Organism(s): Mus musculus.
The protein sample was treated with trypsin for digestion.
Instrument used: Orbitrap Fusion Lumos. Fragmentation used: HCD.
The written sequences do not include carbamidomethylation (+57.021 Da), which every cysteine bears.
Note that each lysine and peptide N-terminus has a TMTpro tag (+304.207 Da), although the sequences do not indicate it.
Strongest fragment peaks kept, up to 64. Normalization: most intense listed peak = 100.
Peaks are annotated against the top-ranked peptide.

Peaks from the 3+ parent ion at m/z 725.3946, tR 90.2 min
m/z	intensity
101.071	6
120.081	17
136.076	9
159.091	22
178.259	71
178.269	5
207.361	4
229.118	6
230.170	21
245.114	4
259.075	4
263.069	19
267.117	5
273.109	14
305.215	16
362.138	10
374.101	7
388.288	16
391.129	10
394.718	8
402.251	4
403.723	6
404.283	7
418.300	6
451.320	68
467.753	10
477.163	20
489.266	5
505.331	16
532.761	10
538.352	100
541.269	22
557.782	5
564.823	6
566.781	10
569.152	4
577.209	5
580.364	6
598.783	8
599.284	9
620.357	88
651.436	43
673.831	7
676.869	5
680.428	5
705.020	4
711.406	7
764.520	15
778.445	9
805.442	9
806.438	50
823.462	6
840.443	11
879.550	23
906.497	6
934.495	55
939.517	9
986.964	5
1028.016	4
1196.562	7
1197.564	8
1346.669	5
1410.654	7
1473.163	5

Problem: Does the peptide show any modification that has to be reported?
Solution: Yes, this peptide has oxidation on M6.

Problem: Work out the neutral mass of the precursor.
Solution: 2173.162 Da [(m/z − 1.00728) × 3].

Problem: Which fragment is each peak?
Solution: y1 451.320 | y2 538.352 | y3 651.436 | y4 764.520 | y5 879.550 | b2 505.331 | b3 620.357 | b4 806.438 | b5 934.495 | b7 1196.562 | b9 1410.654 | a4 778.445 | a5 906.497 | int LD 229.118 | int M[+15.9949]D 263.069 | int M[+15.9949]DV 362.138 | int QM[+15.9949]D 391.129 | int M[+15.9949]DVD 477.163 | int DWQM[+15.9949] 577.209 | imm. Q 101.071 | imm. W 159.091 | whole tag 305.215 | b7 isotope 1197.564

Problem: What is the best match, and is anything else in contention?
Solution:
#1 SLDWQM[+15.9949]DVDLLSK 0.99

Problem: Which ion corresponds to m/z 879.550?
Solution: The signal at m/z 879.550 corresponds to y5, namely the last 5 residues (DLLSK), charge 1+.